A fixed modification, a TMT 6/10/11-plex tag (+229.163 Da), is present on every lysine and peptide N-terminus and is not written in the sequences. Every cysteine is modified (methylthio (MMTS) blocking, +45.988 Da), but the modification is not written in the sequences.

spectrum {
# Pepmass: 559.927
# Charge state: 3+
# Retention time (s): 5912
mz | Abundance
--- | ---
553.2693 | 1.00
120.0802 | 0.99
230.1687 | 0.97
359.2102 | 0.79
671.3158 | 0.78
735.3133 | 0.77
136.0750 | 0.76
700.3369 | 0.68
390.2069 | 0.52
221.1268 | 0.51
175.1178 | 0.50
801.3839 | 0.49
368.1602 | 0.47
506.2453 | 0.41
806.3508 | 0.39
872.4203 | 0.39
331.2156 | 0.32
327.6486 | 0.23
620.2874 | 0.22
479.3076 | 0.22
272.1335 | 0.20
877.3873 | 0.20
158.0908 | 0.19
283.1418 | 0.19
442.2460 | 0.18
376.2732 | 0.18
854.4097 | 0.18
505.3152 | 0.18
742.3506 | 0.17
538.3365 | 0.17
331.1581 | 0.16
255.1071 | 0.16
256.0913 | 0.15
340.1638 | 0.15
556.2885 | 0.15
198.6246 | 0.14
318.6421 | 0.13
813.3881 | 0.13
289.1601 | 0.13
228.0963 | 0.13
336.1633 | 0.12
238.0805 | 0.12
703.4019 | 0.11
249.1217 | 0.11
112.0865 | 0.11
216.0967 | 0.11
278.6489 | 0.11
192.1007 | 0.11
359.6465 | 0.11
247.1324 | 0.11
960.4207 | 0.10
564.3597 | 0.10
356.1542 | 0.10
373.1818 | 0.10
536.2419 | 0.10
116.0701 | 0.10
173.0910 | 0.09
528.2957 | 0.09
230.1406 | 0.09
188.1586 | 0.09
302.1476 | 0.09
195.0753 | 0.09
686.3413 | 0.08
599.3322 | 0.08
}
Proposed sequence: EM(+15.99)NDAATFYTNR - 99%
Modified residues: oxidation on M2; Formula: C68[13C]4H109N18[15N]O25S; Share of listed intensity explained: 74%; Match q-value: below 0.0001; Observed mass: 1676.759 Da; Order taken from the database: none
Identified fragments:
m/z 175.1178: y1 +R
m/z 289.1601: y2 +N
m/z 390.2069: y3 +T
m/z 553.2693: y4 +Y
m/z 700.3369: y5 +F
m/z 801.3839: y6 +T
m/z 872.4203: y7 +A
m/z 359.2102: b1 +E
m/z 506.2453: b2 +M(+15.99)
m/z 620.2874: b3 +N
m/z 735.3133: b4 +D
m/z 806.3508: b5 +A
m/z 877.3873: b6 +A
m/z 158.0908: y1-NH3
m/z 272.1335: y2-NH3
m/z 373.1818: y3-NH3
m/z 536.2419: y4-NH3
m/z 854.4097: y7-H2O
m/z 442.2460: b2-CH4SO
m/z 556.2885: b3-CH4SO
m/z 671.3158: b4-CH4SO
m/z 742.3506: b5-CH4SO
m/z 813.3881: b6-CH4SO
m/z 960.4207: b7-H2O
m/z 331.2156: a1
m/z 173.0910: int(AT)
m/z 216.0967: int(TN)
m/z 221.1268: int(TF-CO)
m/z 249.1217: int(TF)
m/z 112.0865: imm(R-NH3)
m/z 120.0802: imm(F)
m/z 136.0750: imm(Y)
m/z 230.1687: tag ion

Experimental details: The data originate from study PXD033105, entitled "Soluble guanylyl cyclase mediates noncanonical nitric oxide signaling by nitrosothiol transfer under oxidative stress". Species in the dataset: Mus musculus and Rattus norvegicus. Digestion was done with trypsin. Acquisition instrument: Q Exactive HF.